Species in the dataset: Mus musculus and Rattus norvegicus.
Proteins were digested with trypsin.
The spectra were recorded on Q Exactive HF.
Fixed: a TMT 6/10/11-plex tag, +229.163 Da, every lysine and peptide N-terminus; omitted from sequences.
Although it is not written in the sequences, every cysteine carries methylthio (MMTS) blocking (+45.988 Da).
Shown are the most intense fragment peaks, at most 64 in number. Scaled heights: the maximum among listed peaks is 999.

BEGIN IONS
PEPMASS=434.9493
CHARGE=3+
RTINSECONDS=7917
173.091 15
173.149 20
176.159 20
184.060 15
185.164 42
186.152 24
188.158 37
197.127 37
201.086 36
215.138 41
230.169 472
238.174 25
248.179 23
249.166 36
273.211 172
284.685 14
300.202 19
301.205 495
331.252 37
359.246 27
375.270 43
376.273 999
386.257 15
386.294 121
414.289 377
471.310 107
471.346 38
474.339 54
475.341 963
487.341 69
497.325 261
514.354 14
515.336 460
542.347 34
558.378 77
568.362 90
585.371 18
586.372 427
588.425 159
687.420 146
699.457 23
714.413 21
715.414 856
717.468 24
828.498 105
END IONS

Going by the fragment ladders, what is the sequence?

Neutral precursor mass: 1301.826 Da, from m/z 434.9493 at charge 3+.

y series, reading in from the C-terminus, initial value water plus a proton (19.018):
y1 376.273: +357.255 = K(+229.16)
y2 475.341: +99.068 = V
y3 588.425: +113.084 = L/I
y4 717.468: +129.043 = E
Gap from the last y ion to MH+: 585.37 = a gap of unknown composition

Take a proton (1.007) as the start and read the b series from the N-terminus:
b1 301.205: +300.198 = A with the terminal +229.16
b2 414.289: +113.084 = L/I
b3 515.336: +101.047 = T
b4 586.372: +71.036 = A
b5 715.414: +129.042 = E
b6 828.498: +113.084 = L/I
Remainder from the last b ion to MH+ minus water: 456.32 = tentatively K(+229.16) + V, order unknown

The matched peptide is ALTAEIVK, calculated mass 1301.832 Da. Note that the steps do not separate L from I.

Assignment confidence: 99%
Peak identities:
| m/z | ion |
|---|---|
| 173.091 | internal TA |
| 197.127 | internal LT-H2O |
| 201.086 | internal AE |
| 215.138 | internal LT |
| 230.169 | whole tag |
| 238.174 | y2 2+ |
| 273.211 | a1 |
| 301.205 | b1 |
| 359.246 | y1-NH3 |
| 376.273 | y1 |
| 386.294 | a2 |
| 414.289 | b2 |
| 475.341 | y2 |
| 487.341 | a3 |
| 497.325 | b3-H2O |
| 515.336 | b3 |
| 558.378 | a4 |
| 568.362 | b4-H2O |
| 586.372 | b4 |
| 588.425 | y3 |
| 687.420 | a5 |
| 699.457 | y4-H2O |
| 715.414 | b5 |
| 717.468 | y4 |
| 828.498 | b6 |